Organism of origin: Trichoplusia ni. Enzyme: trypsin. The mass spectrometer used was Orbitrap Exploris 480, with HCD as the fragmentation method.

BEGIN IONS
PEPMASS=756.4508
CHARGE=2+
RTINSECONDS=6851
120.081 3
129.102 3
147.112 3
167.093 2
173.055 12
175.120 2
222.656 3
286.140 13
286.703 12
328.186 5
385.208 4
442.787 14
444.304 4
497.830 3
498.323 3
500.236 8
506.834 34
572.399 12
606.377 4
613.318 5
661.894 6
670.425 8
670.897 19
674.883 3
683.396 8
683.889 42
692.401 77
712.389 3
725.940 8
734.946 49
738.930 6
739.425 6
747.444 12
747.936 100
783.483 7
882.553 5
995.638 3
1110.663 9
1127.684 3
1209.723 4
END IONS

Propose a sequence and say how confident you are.
(carb)-EIVDLVLDRIRK - good, 90%

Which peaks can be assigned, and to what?
y1-H2O (129.102) | y1 (147.112) | b1 (173.055) | b2 (286.140) | internal IVD (328.186) | b3 (385.208) | y8-H2O++ (497.830) | y8-NH3++ (498.323) | b4 (500.236) | y8++ (506.834) | y4 (572.399) | b5 (613.318) | y11++ (670.425) | b11-NH3++ (674.883) | b11++ (683.396) | b6 (712.389) | precursor-H2O++ (747.444) | precursor-NH3++ (747.936) | y6-NH3 (783.483) | y7-NH3 (882.553) | y8-NH3 (995.638) | y9-NH3 (1110.663) | y9 (1127.684) | y10-NH3 (1209.723)

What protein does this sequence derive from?
Tubulin alpha chain (LOC113497986, A0A2H4WW89), residues 113 to 124.